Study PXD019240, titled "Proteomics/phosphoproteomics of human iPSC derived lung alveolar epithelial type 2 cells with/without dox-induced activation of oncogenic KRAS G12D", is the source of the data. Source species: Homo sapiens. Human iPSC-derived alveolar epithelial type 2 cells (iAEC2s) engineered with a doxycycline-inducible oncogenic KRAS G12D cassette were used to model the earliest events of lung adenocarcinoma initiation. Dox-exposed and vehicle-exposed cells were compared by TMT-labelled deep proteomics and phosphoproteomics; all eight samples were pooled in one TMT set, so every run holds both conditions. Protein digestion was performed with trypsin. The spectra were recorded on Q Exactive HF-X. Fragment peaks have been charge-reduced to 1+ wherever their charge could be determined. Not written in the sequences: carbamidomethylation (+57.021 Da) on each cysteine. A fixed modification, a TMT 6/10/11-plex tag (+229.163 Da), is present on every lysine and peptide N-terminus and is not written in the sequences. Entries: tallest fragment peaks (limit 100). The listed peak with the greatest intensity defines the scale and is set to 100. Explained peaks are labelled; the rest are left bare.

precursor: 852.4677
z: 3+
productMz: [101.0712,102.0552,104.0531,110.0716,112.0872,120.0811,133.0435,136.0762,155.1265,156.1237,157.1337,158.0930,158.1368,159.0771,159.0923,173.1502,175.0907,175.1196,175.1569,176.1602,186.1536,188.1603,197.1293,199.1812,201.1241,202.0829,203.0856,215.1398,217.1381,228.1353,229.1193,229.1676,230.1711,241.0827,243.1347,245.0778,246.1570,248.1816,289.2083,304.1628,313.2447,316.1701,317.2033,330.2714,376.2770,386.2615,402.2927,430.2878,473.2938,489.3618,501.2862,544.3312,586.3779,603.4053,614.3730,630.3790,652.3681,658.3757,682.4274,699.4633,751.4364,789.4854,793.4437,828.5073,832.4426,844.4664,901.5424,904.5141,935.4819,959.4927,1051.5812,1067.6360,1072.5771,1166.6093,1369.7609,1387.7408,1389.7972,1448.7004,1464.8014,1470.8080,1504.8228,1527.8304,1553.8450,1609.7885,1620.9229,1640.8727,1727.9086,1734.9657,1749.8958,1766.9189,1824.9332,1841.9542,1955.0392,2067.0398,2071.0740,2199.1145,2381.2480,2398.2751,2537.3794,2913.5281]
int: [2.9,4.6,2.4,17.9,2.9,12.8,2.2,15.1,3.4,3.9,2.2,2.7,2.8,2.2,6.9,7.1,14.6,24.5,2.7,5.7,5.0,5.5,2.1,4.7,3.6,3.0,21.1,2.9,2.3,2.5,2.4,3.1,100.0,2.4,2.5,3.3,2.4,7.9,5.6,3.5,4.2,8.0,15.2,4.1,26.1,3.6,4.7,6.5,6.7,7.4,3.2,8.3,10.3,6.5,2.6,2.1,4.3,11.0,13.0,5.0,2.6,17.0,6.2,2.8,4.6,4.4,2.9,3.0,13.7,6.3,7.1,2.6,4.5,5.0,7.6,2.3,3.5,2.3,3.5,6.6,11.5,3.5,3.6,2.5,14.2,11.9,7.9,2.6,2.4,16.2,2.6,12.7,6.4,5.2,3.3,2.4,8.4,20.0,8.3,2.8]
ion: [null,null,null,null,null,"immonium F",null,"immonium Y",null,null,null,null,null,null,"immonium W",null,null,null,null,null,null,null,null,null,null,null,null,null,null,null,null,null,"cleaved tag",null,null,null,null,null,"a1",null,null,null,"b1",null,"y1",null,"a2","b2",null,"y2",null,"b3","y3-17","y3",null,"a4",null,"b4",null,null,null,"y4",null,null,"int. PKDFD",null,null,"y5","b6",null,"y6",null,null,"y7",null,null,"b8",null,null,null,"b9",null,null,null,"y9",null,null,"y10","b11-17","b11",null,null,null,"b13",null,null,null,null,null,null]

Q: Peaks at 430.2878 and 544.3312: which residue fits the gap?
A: Gap 114.0434: asparagine (N), residue mass 114.0429.

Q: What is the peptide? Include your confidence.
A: SINNYNPKDFDWNLK
ID confidence: 0.99
Alternatives: none

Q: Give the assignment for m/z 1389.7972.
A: The signal at m/z 1389.7972 is annotated b8: the first 8 residues (SINNYNPK), charge 1+.

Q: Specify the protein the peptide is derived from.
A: YTH domain-containing family protein 2 (YTHDF2, Q9Y5A9), residues 394 to 408.

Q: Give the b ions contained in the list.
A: b1, b2, b3, b4, b6, b8, b9, b11 and b13.